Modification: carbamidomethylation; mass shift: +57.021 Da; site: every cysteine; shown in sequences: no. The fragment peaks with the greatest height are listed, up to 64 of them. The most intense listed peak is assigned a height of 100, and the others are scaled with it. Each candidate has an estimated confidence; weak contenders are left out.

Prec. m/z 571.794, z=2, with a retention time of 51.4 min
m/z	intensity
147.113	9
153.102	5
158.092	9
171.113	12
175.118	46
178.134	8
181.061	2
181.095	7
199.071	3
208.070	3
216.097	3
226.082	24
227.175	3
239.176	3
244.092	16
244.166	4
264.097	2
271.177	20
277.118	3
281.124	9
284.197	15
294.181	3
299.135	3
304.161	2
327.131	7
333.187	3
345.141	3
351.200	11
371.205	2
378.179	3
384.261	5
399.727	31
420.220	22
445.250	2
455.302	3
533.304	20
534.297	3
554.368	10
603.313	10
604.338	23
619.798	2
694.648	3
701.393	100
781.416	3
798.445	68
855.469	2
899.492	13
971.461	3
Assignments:
* 175.12 = y1 +R
* 333.19 = y3 +GT
* 420.22 = y4 +S
* 533.30 = y5 +L
* 604.34 = y6 +A
* 701.39 = y7 +P
* 351.20 = y7 2+
* 798.45 = y8 +P
* 399.73 = y8 2+
* 899.49 = y9 +T
* 244.09 = b2 +EN
* 345.14 = b3 +T
* 158.09 = y1-NH3
* 781.42 = y8-NH3
* 226.08 = b2-H2O
* 327.13 = b3-H2O
* 216.10 = a2
Sequence: ENTPPALSGTR
Est. probability: 99%
Lower-ranked matches: -
Molecular formula: C47H79N15O18; Matched intensity: 71%; Bonds covered: 8 of 10; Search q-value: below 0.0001; Order taken from the database: E1-N2, G9-T10

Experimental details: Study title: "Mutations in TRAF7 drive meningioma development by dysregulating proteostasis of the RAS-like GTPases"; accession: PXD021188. Organism of origin: Homo sapiens. Experimental condition: material: primary meningeal cells; extract: tryptic digest, total proteome. Digested with trypsin. Measurements were performed with Q Exactive HF as the instrument.